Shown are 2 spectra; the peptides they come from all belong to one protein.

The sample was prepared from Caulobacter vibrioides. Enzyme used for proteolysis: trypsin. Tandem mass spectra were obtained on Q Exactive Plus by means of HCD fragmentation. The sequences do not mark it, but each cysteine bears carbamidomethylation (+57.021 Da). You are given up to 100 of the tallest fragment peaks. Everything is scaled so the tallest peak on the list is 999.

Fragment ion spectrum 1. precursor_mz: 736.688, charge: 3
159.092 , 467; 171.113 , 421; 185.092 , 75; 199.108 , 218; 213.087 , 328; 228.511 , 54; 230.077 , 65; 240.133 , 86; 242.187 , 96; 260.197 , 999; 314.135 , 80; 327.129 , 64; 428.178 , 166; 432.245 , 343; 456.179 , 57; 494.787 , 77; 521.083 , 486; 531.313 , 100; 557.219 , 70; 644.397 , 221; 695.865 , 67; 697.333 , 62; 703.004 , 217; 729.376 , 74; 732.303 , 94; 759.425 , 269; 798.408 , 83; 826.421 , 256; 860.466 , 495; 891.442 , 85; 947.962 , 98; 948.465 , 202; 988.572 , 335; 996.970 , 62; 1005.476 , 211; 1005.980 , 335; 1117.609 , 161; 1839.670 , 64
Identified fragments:
159.09 → W immonium
171.11 → a2
185.09 → int. PD-CO
199.11 → b2
213.09 → int. PD
230.08 → int. DN
242.19 → y2-H2O
260.20 → y2
314.14 → b3
327.13 → int. PDN
428.18 → b4
432.25 → y4
494.79 → y9²⁺
531.31 → y5
557.22 → b5
644.40 → y6
695.87 → y12²⁺
703.00 → y19³⁺
759.43 → y7
826.42 → y15²⁺
860.47 → y8
947.96 → y17²⁺
948.47 → y17²⁺ isotope
988.57 → y9
996.97 → y18-NH3²⁺
1005.48 → y18²⁺
1005.98 → y18²⁺ isotope
1117.61 → y10
Proposed sequence: TPDNEGGFSWEKTDLVGDLK
Reliability: firm

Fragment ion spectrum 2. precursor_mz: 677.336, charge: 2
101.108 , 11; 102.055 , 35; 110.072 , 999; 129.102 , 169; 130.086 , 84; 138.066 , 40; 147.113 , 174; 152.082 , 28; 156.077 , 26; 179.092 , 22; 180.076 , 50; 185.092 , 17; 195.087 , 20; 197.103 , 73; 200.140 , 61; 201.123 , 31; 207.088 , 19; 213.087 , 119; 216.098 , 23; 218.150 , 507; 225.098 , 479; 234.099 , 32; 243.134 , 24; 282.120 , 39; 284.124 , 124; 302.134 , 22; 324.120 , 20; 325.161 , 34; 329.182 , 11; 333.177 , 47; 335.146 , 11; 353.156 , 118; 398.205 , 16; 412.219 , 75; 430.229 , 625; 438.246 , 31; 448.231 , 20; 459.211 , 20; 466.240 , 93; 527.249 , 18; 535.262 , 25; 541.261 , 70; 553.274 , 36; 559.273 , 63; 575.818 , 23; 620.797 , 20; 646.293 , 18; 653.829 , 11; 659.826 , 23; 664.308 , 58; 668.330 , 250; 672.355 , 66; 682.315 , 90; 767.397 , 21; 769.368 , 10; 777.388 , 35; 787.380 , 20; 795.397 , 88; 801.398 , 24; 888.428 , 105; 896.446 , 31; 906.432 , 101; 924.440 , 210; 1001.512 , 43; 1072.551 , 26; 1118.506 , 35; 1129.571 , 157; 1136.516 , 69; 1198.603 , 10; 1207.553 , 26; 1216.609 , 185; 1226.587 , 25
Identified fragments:
101.11 → K immonium
102.06 → E immonium
110.07 → H immonium
129.10 → y1-H2O
130.09 → y1-NH3
147.11 → y1
185.09 → int. PD-CO
197.10 → a2
200.14 → y2-H2O
201.12 → y2-NH3
207.09 → b2-H2O
213.09 → int. PD
216.10 → int. SGA
218.15 → y2
225.10 → b2
243.13 → int. EL
282.12 → b3
284.12 → int. PDA
325.16 → a4
329.18 → int. SGAL
333.18 → y3
335.15 → b4-H2O
353.16 → b4
398.21 → b8²⁺
412.22 → y4-H2O
430.23 → y4
438.25 → a5
448.23 → b5-H2O
459.21 → int. SELE
466.24 → b5
535.26 → b6-H2O
541.26 → y5-H2O
553.27 → b6
559.27 → y5
664.31 → b7-H2O
668.33 → p-H2O²⁺
672.36 → y6
682.32 → b7
777.39 → b8-H2O
795.40 → b8
801.40 → y7
888.43 → y8
896.45 → a9
906.43 → b9-H2O
924.44 → b9
1001.51 → y9
1072.55 → y10
1118.51 → b11-H2O
1129.57 → y11
1136.52 → b11
1198.60 → y12-H2O
1207.55 → b12
1216.61 → y12
Proposed sequence: HSGALSELEPDAK
Reliability: firm

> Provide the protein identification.
Methionine adenosyltransferase (metK, A0A0H3C5U2).

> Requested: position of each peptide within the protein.
HSGALSELEPDAK (169-181), TPDNEGGFSWEKTDLVGDLK (385-404).

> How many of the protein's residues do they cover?
Covered residues: 33/407 (8%).